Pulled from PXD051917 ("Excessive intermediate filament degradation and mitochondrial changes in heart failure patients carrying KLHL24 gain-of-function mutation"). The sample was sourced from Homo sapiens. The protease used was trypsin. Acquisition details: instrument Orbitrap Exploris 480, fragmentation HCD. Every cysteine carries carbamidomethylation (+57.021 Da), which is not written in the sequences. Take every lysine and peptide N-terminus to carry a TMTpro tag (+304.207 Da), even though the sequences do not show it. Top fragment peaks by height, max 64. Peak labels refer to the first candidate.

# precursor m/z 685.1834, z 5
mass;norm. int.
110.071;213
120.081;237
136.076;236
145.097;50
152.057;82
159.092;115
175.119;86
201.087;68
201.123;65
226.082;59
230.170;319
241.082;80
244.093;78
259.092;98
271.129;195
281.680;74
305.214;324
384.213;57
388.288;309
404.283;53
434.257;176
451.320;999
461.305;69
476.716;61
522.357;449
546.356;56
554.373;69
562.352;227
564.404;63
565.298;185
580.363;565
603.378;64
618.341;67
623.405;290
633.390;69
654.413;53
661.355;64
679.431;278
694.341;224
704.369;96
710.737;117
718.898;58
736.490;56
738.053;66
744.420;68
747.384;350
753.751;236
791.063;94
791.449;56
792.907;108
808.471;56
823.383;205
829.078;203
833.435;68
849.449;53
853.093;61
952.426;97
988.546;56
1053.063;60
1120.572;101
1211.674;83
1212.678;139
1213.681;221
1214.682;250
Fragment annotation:
mz,ion
451.320,y1
580.363,y2
679.431,y3
808.471,y4
434.257,b1
565.298,b2
694.341,b3
823.383,b4
952.426,b5
792.907,b8++
849.449,b9++
710.737,b10+++
753.751,b11+++
791.449,b12+++
562.352,y2-H2O
281.680,y2-H2O++
633.390,int. AEK
305.214,cleaved tag
Likeliest peptide: EMEEEAEKLKELQNEVEK - very strong
PTMs: only the fixed ones; Bonds covered: 14 of 17; Measured neutral mass: 3420.881 Da